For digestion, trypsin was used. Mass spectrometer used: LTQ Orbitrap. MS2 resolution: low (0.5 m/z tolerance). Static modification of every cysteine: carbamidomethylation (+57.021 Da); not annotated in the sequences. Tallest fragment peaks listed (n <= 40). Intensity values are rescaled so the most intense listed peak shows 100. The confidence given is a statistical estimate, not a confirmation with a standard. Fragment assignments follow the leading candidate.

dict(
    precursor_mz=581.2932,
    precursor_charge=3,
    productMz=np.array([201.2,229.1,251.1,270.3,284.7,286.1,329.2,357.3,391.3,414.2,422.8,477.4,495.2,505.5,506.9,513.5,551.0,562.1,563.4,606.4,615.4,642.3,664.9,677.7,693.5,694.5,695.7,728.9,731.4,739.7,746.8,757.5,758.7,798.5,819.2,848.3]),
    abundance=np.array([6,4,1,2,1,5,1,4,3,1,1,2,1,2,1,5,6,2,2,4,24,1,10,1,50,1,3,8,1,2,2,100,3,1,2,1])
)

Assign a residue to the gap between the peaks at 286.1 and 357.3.
The spacing of 71.2 matches alanine (A), whose residue mass is 71.0.

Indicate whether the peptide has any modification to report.
The answer is no.

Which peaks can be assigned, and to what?
201.2 is a2; 229.1 is b2; 286.1 is b3; 357.3 is b4; 391.3 is y6^2+; 477.4 is y8^2+; 551.0 is y9^2+; 615.4 is y10^2+; 664.9 is y11^2+; 693.5 is y12^2+; 728.9 is y13^2+; 757.5 is y14^2+

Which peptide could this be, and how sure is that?
1) DLGAGVEFGDIHWLGR (high)

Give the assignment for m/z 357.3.
m/z 357.3 corresponds to b4, i.e. the first 4 residues (DLGA), charge 1+.

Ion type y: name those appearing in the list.
y6, y8, y9, y10, y11, y12, y13 and y14.

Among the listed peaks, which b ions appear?
b2, b3 and b4.

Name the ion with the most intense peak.
m/z 757.5 is labelled y14^2+, which refers to the last 14 residues (GAGVEFGDIHWLGR), charge 2+.